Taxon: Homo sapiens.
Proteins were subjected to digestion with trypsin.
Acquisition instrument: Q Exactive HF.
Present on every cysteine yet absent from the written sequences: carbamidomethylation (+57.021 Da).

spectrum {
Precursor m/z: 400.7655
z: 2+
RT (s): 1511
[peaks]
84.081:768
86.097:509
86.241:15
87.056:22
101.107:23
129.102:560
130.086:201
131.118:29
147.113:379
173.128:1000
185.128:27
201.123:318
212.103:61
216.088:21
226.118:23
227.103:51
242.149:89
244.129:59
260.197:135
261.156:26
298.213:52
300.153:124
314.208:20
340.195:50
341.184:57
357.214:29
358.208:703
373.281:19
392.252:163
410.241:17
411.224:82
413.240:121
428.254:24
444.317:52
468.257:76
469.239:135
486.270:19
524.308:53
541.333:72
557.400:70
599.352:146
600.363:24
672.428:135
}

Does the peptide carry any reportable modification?
No reportable modification.

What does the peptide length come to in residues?
Number of residues: 7.

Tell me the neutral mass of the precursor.
799.516 Da, the result of (m/z minus 1.00728) times 2.

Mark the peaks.
147.113 -> y1; 260.197 -> y2; 373.281 -> y3; 444.317 -> y4; 557.400 -> y5; 672.428 -> y6; 244.129 -> b2; 357.214 -> b3; 428.254 -> b4; 541.333 -> b5; 129.102 -> y1-H2O; 130.086 -> y1-NH3; 226.118 -> b2-H2O; 227.103 -> b2-NH3; 410.241 -> b4-H2O; 411.224 -> b4-NH3; 524.308 -> b5-NH3; 101.107 -> a1; 392.252 -> precursor-NH3(2+); 298.213 -> int(IAL); 300.153 -> int(DIA); 413.240 -> int(DIAL); 84.081 -> immonium K-NH3; 86.097 -> immonium L/I

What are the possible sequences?
KDIALLK 0.85; alternatively KDLALLK 0.15
I/L variants: identical fragment masses.